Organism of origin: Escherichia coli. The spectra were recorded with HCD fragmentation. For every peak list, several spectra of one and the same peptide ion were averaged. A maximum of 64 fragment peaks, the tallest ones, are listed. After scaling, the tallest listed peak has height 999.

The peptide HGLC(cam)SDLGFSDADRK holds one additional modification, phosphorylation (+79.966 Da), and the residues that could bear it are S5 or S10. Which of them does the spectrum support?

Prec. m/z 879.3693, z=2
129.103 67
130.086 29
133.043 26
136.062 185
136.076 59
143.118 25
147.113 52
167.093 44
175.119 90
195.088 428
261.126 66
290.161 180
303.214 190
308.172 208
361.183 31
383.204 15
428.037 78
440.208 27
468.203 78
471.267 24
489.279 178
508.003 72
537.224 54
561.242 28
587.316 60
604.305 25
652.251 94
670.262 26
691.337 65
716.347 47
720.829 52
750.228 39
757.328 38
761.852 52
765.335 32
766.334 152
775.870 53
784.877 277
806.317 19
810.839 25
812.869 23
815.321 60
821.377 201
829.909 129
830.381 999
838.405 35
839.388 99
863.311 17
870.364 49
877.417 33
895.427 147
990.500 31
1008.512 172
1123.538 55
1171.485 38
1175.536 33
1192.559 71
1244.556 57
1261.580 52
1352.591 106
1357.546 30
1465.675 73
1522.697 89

So it is S5: HGLC(cam)S(ph)DLGFSDADRK. The signal assigned to y6 at 691.337, y8 at 895.427 and y9 at 1008.512 is compatible with S5 and not with S10.

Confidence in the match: confident, 99%
Labelled peaks: 830.381 (parent-98(2+)), 195.088 (b2), 308.172 (b3), 821.377 (y7-17), 303.214 (y2), 290.161 (b3-18), 489.279 (y4), 1008.512 (y9), 895.427 (y8), 1352.591 (y12-98), 652.251 (b6-98), 1522.697 (y14-98), 468.203 (b4), 1465.675 (y13-98), 1192.559 (y11-98), 129.103 (y1-18), 691.337 (y6), 1123.538 (y10), 537.224 (b5-98), 147.113 (y1), 761.852 (y14-98(2+)), 870.364 (parent-18(2+)), 167.093 (a2), 750.228 (b6), 757.328 (b14-98(2+)), 1171.485 (b11-98), 838.405 (y7), 877.417 (y8-18), 765.335 (b7-98), 990.500 (y9-18), 1357.546 (b13-98), 130.086 (y1-17), 440.208 (a4), 133.043 (immonium C(cam)), 604.305 (y5), 810.839 (y14(2+)), 471.267 (y4-18), 806.317 (b14(2+)), 863.311 (b7)